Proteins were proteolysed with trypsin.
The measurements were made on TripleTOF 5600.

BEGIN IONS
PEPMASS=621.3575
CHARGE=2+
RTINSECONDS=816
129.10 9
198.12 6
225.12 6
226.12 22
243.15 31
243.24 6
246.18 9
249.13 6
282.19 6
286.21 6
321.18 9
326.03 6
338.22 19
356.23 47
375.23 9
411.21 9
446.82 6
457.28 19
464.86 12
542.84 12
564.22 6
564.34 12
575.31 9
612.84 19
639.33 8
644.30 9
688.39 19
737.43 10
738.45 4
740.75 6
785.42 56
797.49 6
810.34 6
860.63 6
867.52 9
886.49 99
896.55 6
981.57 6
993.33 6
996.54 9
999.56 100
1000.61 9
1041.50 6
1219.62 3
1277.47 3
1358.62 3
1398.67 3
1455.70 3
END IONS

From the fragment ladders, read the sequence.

For the precursor at m/z 621.3575 in charge state 2+, the neutral mass is 1240.700 Da.

We read the y series from the C-terminus, starting from water plus a proton (19.018):
y2 246.18: +227.16 = a gap that could be K + V
y? 575.31: +329.13 = a gap of unknown composition
y? 688.39: +113.08 = L/I
y? 886.49: +198.10 = a gap that could be P + T
y? 999.56: +113.07 = L/I
MH+ minus the last y ion: 242.15 = a gap that could be K + N

b series, N-terminal end first, starting from the mass of a proton (1.007):
b2 243.15: +242.14 = a gap that could be E + L/I, or K + N
b3 356.23: +113.08 = L/I
b4 457.28: +101.05 = T
b? 738.45: +281.17 = a gap of unknown composition
b? 996.54: +258.09 = tentatively E + E
From: last b ion; to: whole peptide (MH+ - H2O); difference: 227.16 = a gap that could be A + R, or K + V

The complement of y 688.39 lies 97.04 from b 457.28: P
The complement of y 575.31 lies 71.05 from b 738.45: A

What the steps support is {242.14}LTPLA{258.09}{227.16}; they leave the rest open. L = Leu or Ile.

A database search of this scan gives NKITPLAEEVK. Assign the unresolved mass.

Gap 242.14 -> NK (242.138)
Gap 258.09 -> EE (258.085)
Gap 227.16 -> VK (227.163)
Peptide mass: 1240.703 Da (calculated).

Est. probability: 99%
Matched peaks: b2-NH3 at 226.12; b2 at 243.15; y2 at 246.18; b3-H2O at 338.22; b3 at 356.23; b4 at 457.28; y10(2+) at 564.34; y5 at 575.31; prec-NH3(2+) at 612.84; y6 at 688.39; b7 at 738.45; y8 at 886.49; y9-H2O at 981.57; b9 at 996.54; y9 at 999.56